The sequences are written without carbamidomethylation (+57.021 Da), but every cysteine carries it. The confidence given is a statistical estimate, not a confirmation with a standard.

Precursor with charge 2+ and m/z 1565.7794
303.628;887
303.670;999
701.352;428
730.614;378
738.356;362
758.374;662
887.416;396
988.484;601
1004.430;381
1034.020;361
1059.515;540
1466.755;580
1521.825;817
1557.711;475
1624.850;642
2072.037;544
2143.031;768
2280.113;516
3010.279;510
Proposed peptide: DVVFNYLHATAFQGTPLAQAVEGPSENVR (0.90)
Mods: none; Precursor mass error: -2.5 ppm; Intensity explained: 56%; Taxon: Homo sapiens; Measured neutral mass: 3129.544 Da; Residues whose order the peaks leave open: D1-Y6, T10-Q13, G14-T15, P16-V21, P24-R29
Annotated peaks:
303.628;887 = unassigned
303.670;999 = unassigned
701.352;428 = y6
730.614;378 = unassigned
738.356;362 = b6
758.374;662 = y7
887.416;396 = y8
988.484;601 = b8
1004.430;381 = unassigned
1034.020;361 = unassigned
1059.515;540 = b9
1466.755;580 = y14
1521.825;817 = unassigned
1557.711;475 = unassigned
1624.850;642 = y16
2072.037;544 = y20
2143.031;768 = y21
2280.113;516 = y22
3010.279;510 = unassigned

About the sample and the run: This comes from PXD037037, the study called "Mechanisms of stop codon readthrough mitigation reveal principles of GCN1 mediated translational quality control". Species listed for the study: Caenorhabditis elegans and Homo sapiens. Digest: trypsin. Spectra from Q Exactive HF, fragmentation method HCD.